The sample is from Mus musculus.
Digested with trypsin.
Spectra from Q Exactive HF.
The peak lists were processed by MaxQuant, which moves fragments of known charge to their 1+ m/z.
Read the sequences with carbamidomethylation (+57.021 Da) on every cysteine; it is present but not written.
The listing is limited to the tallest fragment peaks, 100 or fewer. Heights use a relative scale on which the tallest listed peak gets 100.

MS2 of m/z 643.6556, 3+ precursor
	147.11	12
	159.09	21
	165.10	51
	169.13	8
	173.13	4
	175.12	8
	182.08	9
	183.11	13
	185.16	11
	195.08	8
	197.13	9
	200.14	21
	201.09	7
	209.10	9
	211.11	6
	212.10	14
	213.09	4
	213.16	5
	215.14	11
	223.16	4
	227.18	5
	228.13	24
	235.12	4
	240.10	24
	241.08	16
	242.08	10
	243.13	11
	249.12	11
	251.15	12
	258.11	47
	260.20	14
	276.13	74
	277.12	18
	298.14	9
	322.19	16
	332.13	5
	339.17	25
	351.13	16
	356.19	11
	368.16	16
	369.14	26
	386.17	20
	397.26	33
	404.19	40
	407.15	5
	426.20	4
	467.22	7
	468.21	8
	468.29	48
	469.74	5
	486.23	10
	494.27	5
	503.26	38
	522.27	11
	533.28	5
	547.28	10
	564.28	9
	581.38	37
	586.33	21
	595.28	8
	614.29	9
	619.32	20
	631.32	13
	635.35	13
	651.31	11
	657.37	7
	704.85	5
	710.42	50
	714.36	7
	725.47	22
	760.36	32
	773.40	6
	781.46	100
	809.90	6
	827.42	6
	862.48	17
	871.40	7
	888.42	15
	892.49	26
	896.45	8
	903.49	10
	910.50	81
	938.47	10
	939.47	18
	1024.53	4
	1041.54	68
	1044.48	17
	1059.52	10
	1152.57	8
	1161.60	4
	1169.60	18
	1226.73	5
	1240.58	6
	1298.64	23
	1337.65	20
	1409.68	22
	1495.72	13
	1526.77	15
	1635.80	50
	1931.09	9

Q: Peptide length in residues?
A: It contains 16 residues.

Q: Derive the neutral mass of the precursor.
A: 1927.945 Da, where the mass equals 3 times (m/z − 1.00728).

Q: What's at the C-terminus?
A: Lysine, i.e. K.

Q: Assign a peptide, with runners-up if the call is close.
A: {"FQQVQEQMEAEIAHLK": "99%"}

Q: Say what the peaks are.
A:
y1	147.11
int(QV-CO)	200.14
int(EA)	201.09
int(AH)	209.10
int(EI-CO)	215.14
int(HL-CO)	223.16
int(QV)	228.13
int(QE-H2O)	240.10
int(EI)	243.13
int(HL)	251.15
int(QE)	258.11
y2	260.20
b2	276.13
int(IAH)	322.19
int(MEA)	332.13
int(QQV)	356.19
int(QEQ)	386.17
y3	397.26
b3	404.19
y4	468.29
b4-NH3	486.23
b4	503.26
y5	581.38
b5-NH3	614.29
b5	631.32
y12-H2O^2	704.85
y6	710.42
b6	760.36
y7	781.46
y14^2	827.42
b7-NH3	871.40
b7	888.42
y8-H2O	892.49
y8	910.50
y9	1041.54
y10-NH3	1152.57
y10	1169.60
y11	1298.64
y12-NH3	1409.68
y14-H2O	1635.80

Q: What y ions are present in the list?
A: y1, y2, y3, y4, y5, y6, y7, y8, y9, y10, y11 and y14.